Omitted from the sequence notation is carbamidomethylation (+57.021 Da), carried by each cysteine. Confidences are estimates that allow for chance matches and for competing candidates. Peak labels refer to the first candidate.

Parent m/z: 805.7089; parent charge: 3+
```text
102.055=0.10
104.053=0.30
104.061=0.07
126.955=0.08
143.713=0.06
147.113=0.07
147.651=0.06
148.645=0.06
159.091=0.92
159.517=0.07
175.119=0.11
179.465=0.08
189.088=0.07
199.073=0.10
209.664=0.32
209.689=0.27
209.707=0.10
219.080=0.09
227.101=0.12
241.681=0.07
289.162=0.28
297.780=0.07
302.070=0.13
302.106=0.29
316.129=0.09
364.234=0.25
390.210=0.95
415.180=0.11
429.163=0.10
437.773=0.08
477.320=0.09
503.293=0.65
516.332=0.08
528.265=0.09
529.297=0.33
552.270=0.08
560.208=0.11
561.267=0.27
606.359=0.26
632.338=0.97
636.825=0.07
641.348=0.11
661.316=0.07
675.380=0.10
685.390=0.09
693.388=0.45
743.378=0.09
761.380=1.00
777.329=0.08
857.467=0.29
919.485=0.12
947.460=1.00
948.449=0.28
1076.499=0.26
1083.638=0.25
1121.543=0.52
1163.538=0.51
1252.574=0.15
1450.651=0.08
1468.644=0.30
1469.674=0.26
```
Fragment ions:
y1+ +R	175.119
y2+ +N	289.162
y3+ +T	390.210
y4+ +L	503.293
y5+ +E	632.338
y6+ +E	761.380
y7+ +W	947.460
y8+ +E	1076.499
y9+ +S	1163.538
b3+ +LLH	364.234
b4+ +I	477.320
b5+ +E	606.359
b6+ +S	693.388
b8+ +PE	919.485
b10+ +SD	1121.543
b10++	561.267
b11+ +M	1252.574
b13+ +SE	1468.644
y6-H2O+	743.378
b6-H2O+	675.380
b10-H2O++	552.270
b12-H2O++	661.316
b13-H2O+	1450.651
int. MS	219.080
int. PE	227.101
int. EW	316.129
int. PESD	429.163
imm. E	102.055
imm. M	104.053
imm. W	159.091
Peptide call: LLHIESPESDMSEWEELTNR
Conf.: 99%
Next best: n/a
Modifications: none | Formula: C103H159N27O38S | Monoisotopic mass: 2414.1060 Da | Protein's organism: Liquorilactobacillus hordei | Precursor neutral mass: 2414.105 Da

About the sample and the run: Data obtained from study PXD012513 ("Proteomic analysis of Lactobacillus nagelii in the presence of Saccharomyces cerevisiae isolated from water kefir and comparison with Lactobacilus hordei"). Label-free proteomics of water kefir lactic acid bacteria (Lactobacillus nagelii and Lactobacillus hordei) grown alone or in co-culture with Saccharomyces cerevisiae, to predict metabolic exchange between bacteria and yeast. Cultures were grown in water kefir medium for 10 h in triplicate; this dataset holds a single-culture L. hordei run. Sample details: organism: Liquorilactobacillus hordei; strain: TMW 1.1822; material: whole culture cells; treatment: none (single culture); time: 10 hour; medium: water kefir medium. Proteins were digested with trypsin. The mass spectrometer used was Q Exactive HF, with HCD as the fragmentation method.